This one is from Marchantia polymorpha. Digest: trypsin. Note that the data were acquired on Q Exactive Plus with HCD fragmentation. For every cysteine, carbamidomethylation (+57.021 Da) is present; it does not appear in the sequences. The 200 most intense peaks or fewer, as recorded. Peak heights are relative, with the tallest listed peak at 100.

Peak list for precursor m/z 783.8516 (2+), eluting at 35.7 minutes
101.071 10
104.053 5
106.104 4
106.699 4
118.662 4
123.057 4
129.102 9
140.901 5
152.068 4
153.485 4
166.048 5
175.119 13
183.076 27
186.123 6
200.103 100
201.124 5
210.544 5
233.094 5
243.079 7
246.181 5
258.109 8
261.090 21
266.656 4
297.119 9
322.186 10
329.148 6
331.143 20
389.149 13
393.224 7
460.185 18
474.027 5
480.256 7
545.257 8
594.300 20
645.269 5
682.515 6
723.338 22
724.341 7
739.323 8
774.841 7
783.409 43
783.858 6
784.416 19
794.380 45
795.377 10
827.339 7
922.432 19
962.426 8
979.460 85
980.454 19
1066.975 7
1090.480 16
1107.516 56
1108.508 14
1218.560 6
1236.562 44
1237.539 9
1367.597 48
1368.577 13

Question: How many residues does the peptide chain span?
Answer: The peptide has 14 residues.

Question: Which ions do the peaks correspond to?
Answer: 175.119 y1+ +R, 322.186 y2+ +F, 393.224 y3+ +A, 480.256 y4+ +S, 594.300 y5+ +N, 723.338 y6+ +E, 794.380 y7+ +A, 922.432 y8+ +Q, 979.460 y9+ +G, 1107.516 y10+ +Q, 1236.562 y11+ +E, 1367.597 y12+ +M, 200.103 b2+ +AQ, 331.143 b3+ +M, 460.185 b4+ +E, 645.269 b6+ +QG, 962.426 y9-NH3+, 1090.480 y10-NH3+, 545.257 y10-H2O++, 1218.560 y11-H2O+, 739.323 y13-H2O++, 183.076 b2-NH3+, 827.339 b8-NH3+, 774.841 prec-H2O++, 233.094 internal ME-CO, 243.079 internal ME-H2O, 258.109 internal EQ, 261.090 internal ME, 389.149 internal QME, 101.071 Imm-Q, 104.053 Imm-M, 724.341 y6+ M+1, 795.377 y7+ M+1

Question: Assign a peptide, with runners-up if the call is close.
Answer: AQMEQGQAENSAFR
Assignment confidence: secure
Could also be: none

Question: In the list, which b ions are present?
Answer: b2, b3, b4 and b6.